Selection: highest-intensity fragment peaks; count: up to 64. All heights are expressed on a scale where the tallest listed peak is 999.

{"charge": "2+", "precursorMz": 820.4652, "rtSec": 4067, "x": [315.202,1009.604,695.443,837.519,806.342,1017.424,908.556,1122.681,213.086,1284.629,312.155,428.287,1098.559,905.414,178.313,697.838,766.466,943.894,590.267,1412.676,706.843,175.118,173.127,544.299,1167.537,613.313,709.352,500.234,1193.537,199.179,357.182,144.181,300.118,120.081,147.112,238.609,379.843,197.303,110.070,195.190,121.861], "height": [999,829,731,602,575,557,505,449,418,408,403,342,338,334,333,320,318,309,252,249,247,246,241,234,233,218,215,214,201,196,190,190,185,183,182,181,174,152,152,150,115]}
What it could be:
#1 SISTELTAAAPAVIPAK (near certain, 99%)
Modified residues: none
Calculated monoisotopic mass: 1638.9192 Da
Error: -2.1 ppm
Source protein: Riboflavin kinase (FGENESH: predicted gene_10.1, A0A0K3CK48)
Protein positions: 194-210
Species: Rhodotorula toruloides
Ions assigned: 147.11 -> y1+, 315.20 -> y3+, 428.29 -> y4+, 695.44 -> y7+, 837.52 -> y9+, 908.56 -> y10+, 1009.60 -> y11+, 1122.68 -> y12+, 500.23 -> b5-H2O+, 613.31 -> b6-H2O+, 173.13 -> a2+

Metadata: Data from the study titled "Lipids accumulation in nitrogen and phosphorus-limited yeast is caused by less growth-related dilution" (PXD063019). The study's record names Yarrowia lipolytica and Rhodotorula toruloides. Recorded for this sample: strain: IFO0880; material: cells; method: label-free data-dependent acquisition, Orbitrap Fusion Lumos. Enzyme: trypsin. The technique used to fragment the peptides was HCD.